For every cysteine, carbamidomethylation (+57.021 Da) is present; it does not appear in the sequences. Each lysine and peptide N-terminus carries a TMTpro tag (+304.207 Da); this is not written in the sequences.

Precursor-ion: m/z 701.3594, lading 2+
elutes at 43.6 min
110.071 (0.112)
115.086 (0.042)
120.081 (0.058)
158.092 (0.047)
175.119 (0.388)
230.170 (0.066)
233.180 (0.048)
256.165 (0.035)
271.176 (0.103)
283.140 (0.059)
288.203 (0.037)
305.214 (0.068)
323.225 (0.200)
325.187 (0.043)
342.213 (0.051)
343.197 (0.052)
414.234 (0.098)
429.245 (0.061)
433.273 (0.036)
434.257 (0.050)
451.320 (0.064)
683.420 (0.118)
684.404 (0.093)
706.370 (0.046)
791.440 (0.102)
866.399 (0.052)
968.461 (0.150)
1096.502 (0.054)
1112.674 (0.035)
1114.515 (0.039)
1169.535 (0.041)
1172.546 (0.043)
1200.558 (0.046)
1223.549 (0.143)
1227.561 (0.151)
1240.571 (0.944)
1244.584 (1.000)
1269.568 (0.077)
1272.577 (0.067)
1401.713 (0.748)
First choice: EASNCFTIR (prob. 0.99)
Modified residues: only the fixed ones; Formula: C53[13C]7H97N15[15N]2O19S; Monoisotopic mass: 1400.7043 Da; Mass error: -0.0 ppm; Share of listed intensity explained: 32%; Backbone bonds with an ion: 5 of 8; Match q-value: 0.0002; From protein: Integral membrane protein 2B (Itm2b, Q5XIE8); Location: 244-252; Protein's organism: Rattus norvegicus; Precursor neutral mass: 1400.704 Da; Residues whose order the peaks leave open: A2-N4, F6-T7
Ions assigned: immonium F (120.081) | y1-NH3 (158.092) | y1 (175.119) | y2-NH3 (271.176) | y2 (288.203) | whole tag (305.214) | b1 (434.257) | b4 (706.370) | b5 (866.399) | y8 (968.461) | b7-H2O (1096.502) | b7 (1114.515) | prec (1401.713)

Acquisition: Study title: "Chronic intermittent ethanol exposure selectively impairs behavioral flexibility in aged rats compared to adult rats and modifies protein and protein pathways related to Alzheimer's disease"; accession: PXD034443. The sample originates from Rattus norvegicus. Sample details: material: hippocampus; time: aged (70 weeks old at start); tmt mix: ethanol gavage and water gavage rats; fraction: 21. The proteins had been digested by trypsin. MS/MS acquired on Q Exactive HF.